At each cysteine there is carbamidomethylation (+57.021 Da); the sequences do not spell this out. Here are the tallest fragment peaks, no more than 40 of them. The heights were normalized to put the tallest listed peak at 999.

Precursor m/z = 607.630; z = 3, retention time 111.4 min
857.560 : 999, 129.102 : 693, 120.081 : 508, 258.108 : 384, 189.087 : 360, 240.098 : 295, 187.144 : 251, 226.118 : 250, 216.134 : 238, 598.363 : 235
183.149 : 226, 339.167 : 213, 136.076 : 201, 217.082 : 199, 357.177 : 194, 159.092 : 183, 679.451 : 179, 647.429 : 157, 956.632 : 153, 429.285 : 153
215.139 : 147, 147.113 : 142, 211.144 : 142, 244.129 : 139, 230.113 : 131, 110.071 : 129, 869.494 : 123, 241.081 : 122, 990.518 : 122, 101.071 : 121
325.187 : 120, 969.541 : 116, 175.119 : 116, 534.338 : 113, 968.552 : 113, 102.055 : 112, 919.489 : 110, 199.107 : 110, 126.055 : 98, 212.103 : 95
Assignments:
y1 +K: 147.113
y7: 919.489
y8 +A: 990.518
b2 +SE: 217.082
y1-H2O: 129.102
a2: 189.087
Imm-E: 102.055
Imm-W: 159.092
Best candidate: SEEADWLATELDKWK (0.90)
Chemical formula: C82H121N19O28; Monoisotopic mass: 1819.8628 Da; Share of listed intensity explained: 23%; Bonds covered: 4 of 14; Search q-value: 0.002; Source protein: Kinesin-like protein KIF20B (Kif20b, Q80WE4); Position in protein: 1352-1366; Protein's organism: Mus musculus; Observed mass: 1819.868 Da

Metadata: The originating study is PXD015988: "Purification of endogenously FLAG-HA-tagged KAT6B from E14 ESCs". Sample from Mus musculus. Recorded for this sample: strain: E14 embryonic stem cells; material: nuclear extract; genotype: endogenous N-terminal FLAG-HA-tagged Kat6b; treatment: FLAG affinity purification, bait KAT6B; extract: anti-FLAG pull-down eluate, in-gel trypsin digest. Enzymatic digestion was performed using trypsin. For these measurements the instrument was Orbitrap Fusion Lumos and fragmentation was done by HCD.